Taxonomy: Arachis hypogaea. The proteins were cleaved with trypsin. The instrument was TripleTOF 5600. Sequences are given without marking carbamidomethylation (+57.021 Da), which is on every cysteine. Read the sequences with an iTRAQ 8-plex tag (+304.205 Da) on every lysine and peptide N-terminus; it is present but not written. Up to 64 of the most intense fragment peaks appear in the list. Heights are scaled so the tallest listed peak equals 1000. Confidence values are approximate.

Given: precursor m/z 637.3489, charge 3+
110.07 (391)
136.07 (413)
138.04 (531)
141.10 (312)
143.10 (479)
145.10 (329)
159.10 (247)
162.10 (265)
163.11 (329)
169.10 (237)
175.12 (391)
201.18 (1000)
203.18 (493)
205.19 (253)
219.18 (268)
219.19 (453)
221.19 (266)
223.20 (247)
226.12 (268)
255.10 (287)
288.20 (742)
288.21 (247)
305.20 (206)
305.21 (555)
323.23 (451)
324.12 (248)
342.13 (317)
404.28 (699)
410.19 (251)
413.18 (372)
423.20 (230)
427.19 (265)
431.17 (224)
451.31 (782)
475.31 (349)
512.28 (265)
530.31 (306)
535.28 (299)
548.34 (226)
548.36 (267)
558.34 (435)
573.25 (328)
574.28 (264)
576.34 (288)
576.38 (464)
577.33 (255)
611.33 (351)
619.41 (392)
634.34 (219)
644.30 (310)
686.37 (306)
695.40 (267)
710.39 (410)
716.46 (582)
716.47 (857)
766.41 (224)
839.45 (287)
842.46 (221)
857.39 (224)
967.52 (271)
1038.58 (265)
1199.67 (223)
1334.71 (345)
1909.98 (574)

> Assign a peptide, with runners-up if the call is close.
VATPAQAQEVHADLR, probability 0.99

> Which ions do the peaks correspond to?
  175.12 y1 +R
  288.20 y2 +L
  611.33 y5 +HAD
  710.39 y6 +V
  839.45 y7 +E
  404.28 b1 +V
  475.31 b2 +A
  558.34 b3-H2O
  548.36 a3
  110.07 imm. H

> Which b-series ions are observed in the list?
b1 and b2.